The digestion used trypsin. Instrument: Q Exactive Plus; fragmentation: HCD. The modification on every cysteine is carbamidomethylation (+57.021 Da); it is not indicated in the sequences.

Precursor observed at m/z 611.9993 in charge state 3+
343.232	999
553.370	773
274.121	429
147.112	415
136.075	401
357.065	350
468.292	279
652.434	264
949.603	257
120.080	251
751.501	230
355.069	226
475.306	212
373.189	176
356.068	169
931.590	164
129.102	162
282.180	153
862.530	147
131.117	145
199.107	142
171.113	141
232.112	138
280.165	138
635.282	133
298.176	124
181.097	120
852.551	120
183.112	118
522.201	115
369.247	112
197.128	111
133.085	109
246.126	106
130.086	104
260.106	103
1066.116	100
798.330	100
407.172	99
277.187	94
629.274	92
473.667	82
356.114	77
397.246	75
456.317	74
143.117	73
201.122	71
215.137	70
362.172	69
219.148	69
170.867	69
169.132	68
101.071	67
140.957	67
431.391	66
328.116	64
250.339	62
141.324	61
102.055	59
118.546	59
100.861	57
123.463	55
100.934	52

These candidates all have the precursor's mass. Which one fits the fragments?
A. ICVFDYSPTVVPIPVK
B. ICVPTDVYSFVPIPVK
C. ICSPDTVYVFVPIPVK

A
b and y ions with a match: 13 for A, 8 for B and 7 for C.

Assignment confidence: 99%
Peak annotations:
120.080  Imm-F
129.102  y1-H2O
130.086  y1-NH3
136.075  Imm-Y
147.112  y1
169.132  int VP-CO
171.113  int PT-CO
181.097  int PT-H2O
183.112  int TV-H2O
197.128  int VP
199.107  int PT
201.122  int TV
232.112  int CV-CO
246.126  a2
260.106  int CV
274.121  b2
277.187  y5^2+
280.165  int PTV-H2O
298.176  int PTV
343.232  y3
362.172  int VFD
373.189  b3
407.172  int CVF
456.317  y4
475.306  y9^2+
522.201  int CVFD
553.370  y5
635.282  b5
652.434  y6
751.501  y7
852.551  y8
931.590  y9-H2O
949.603  y9